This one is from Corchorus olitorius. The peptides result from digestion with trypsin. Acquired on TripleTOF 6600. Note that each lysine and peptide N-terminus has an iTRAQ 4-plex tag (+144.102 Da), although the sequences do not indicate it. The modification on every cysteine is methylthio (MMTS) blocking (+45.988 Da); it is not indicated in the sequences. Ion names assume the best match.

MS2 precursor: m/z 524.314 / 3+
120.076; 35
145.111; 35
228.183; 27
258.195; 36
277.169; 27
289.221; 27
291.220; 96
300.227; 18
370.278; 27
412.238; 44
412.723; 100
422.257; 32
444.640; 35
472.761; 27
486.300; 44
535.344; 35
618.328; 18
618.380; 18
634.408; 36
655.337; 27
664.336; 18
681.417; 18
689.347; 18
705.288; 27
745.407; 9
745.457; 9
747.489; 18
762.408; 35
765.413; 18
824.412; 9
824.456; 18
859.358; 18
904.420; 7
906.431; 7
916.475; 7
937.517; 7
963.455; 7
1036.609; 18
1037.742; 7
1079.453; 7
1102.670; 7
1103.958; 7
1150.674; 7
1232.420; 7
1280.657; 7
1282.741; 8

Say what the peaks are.
291.220 y1, 422.257 y2, 535.344 y3, 634.408 y4, 747.489 y5, 824.456 b4, 412.723 b4^2+, 937.517 b5, 1036.609 b6, 681.417 a3, 145.111 intact tag

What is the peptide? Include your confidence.
YKEDIVLMK
Conf.: secure, 99%
Runners-up: none

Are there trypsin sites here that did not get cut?
1, located after K2.

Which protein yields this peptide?
Glycoside hydrolase, family 1 (COLO4_04743, A0A1R3KT05), residues 94 to 102; number of other genes with the same peptide: 1.

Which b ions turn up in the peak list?
b4, b5 and b6.

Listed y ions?
y1, y2, y3, y4 and y5.